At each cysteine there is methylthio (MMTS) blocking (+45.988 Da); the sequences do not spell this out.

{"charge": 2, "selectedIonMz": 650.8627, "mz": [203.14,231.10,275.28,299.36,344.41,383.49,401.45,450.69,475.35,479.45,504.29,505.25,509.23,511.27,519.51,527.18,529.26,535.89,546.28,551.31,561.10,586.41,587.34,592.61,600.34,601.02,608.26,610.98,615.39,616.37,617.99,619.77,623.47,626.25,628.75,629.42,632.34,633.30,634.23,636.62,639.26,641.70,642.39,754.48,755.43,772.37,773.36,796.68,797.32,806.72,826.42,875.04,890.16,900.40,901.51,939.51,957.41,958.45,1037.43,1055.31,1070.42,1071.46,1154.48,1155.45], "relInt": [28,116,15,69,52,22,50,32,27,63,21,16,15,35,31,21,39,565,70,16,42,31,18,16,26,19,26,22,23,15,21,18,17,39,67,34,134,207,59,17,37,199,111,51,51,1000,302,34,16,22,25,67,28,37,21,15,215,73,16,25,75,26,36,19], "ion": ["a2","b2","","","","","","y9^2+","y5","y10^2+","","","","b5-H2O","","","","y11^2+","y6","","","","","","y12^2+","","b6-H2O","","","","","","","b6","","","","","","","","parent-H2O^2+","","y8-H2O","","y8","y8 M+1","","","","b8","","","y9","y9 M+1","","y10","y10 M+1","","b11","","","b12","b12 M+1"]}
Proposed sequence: TEIGKPEAGATVK
Confidence: highly likely
Other candidates: none close
Modifications: none | Elemental formula: C56H97N15O20 | Theoretical neutral mass: 1299.7034 Da | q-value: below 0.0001 | Protein match: RRM domain-containing protein (BEMITA_LOCUS13720, A0A9P0CE78) | Position in protein: 87-99 | Order not fixed by the main ion series: G9-T11

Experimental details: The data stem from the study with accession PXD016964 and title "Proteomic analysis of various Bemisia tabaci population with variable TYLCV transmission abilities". Sampled organism(s): Bemisia tabaci. Experimental condition: material: whole adult insects; medium: cotton seedlings. Protein cleavage by trypsin. Data acquired on LTQ Orbitrap Velos. Fragment m/z values are accurate only to about 0.5.